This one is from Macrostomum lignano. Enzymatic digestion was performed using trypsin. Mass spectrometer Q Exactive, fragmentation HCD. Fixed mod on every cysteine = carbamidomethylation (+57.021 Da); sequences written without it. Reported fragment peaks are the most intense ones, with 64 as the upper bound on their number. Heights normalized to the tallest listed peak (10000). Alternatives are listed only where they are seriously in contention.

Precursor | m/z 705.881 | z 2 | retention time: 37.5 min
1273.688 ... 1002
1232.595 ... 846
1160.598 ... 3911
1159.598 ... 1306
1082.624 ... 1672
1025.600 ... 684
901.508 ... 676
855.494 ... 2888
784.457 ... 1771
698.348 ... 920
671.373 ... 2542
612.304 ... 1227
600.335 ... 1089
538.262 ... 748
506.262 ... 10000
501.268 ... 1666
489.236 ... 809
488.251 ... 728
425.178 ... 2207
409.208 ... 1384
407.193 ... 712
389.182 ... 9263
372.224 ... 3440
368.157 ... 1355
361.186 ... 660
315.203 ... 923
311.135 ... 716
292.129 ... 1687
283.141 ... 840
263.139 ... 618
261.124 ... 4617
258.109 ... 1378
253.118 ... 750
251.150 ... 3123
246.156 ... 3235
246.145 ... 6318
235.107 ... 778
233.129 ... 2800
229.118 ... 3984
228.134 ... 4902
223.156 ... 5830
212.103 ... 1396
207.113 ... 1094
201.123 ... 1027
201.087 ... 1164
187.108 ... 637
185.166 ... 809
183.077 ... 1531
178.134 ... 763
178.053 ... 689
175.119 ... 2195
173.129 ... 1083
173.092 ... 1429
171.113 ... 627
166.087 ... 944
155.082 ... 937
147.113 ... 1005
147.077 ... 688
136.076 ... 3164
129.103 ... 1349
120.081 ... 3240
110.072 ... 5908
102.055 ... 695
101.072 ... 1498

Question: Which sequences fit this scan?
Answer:
1. EAGAGGLAIAVEGPAK (prob. 99%)

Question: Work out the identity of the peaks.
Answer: 147.11 = y1 +K, 315.20 = y3 +PA, 372.22 = y4 +G, 501.27 = y5 +E, 600.34 = y6 +V, 671.37 = y7 +A, 784.46 = y8 +I, 855.49 = y9 +A, 1025.60 = y11 +GL, 1082.62 = y12 +G, 201.09 = b2 +EA, 258.11 = b3 +G, 129.10 = y1-H2O, 201.12 = y2-NH3, 183.08 = b2-H2O, 311.14 = b4-H2O, 368.16 = b5-H2O, 425.18 = b6-H2O, 538.26 = b7-H2O, 102.06 = a1, 173.09 = a2, 228.13 = internal-GGL

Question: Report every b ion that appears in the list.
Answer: b2 and b3.

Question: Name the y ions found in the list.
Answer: y1, y3, y4, y5, y6, y7, y8, y9, y11 and y12.

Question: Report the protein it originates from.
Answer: Calponin-homology (CH) domain-containing protein (BOX15_Mlig032423g3, A0A267FWX4), residues 1839 to 1854; it is shared, with other genes numbering 4.